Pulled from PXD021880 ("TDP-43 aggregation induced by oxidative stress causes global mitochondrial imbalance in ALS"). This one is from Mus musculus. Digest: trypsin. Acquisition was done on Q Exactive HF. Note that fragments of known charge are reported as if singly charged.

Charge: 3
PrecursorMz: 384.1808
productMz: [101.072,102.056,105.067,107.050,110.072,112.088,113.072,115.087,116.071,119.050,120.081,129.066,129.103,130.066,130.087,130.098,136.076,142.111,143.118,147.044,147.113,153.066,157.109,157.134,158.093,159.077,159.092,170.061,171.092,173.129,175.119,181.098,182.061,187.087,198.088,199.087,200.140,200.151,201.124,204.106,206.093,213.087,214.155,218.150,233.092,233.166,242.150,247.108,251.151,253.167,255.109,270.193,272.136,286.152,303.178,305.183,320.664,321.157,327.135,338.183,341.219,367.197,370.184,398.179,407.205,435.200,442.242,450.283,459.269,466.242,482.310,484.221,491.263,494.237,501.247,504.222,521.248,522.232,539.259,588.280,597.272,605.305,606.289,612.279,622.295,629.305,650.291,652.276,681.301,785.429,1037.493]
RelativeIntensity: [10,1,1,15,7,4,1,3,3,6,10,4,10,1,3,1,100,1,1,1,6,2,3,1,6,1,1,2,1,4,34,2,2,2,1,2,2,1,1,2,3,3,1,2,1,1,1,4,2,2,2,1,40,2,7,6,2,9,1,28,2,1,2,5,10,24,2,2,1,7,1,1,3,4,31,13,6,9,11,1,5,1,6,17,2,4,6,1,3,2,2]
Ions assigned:
  175.119 y(1)+
  338.183 y(2)+
  501.247 y(3)+
  629.305 y(4)+
  272.136 b(2)+
  435.200 b(3)+
  522.232 b(4)+
  650.291 b(5)+
  157.109 y(1)-H2O+
  158.093 y(1)-NH3+
  321.157 y(2)-NH3+
  484.221 y(3)-NH3+
  612.279 y(4)-NH3+
  255.109 b(2)-NH3+
  504.222 b(4)-H2O+
  398.179 b(6)-H2O++
  407.205 a(3)+
  494.237 a(4)+
  622.295 a(5)+
  327.135 int(YY)
  101.072 imm. Q
  112.088 imm. R-NH3
  136.076 imm. Y
Sequence: RDYSQYYR - confident
Modifications: none | Formula: C51H71N15O16 | Calculated monoisotopic mass: 1149.5203 Da | Precursor mass error: +0.2 ppm | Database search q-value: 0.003 | Source protein: Keratin, type I cytoskeletal 17 (KRT17, Q04695) | Organism: Homo sapiens | Precursor neutral mass: 1149.521 Da | Peptide ends: one end was not made by the enzyme